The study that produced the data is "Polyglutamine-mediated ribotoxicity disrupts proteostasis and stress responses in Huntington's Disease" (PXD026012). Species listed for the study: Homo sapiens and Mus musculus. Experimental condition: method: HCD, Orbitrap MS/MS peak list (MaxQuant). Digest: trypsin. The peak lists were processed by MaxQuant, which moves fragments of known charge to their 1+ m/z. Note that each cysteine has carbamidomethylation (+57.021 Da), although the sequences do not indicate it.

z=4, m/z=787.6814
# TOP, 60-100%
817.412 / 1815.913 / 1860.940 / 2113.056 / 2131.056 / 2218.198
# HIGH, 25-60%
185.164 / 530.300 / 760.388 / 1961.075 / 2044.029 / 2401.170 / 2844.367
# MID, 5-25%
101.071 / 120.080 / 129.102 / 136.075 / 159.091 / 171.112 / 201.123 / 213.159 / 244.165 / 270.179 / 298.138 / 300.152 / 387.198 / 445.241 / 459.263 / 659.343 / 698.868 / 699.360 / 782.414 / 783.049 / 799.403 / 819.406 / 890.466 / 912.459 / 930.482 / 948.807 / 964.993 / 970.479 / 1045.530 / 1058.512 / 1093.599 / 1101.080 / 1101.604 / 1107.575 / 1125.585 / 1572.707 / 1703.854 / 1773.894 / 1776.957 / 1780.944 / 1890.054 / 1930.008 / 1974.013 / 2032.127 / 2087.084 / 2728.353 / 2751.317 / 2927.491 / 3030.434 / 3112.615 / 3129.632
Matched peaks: 459.263 y4, 530.300 y5 +A, 659.343 y6 +E, 760.388 y7 +T, 817.412 y8 +G, 930.482 y9 +L, 1045.530 y10 +D, 1125.585 b10, 1776.957 b16, 1890.054 b17 +L, 1961.075 b18 +A, 2032.127 b19 +A, 2218.198 b21 +AD, 799.403 y8-H2O, 1107.575 b10-H2O, 1101.080 b21-NH3++, 101.071 a1, 300.152 internal-ELG
ID: QLKEELGAQQPDLKVVLAAADLGTEAGVQR
How sure: high
PTMs: none
Calculated mass: 3146.6935 Da
Mass error: +0.9 ppm
Matched intensity: 34%
Protein match: Sepiapterin reductase (Spr, Q64105)
Location: 50-79
Observed mass: 3146.696 Da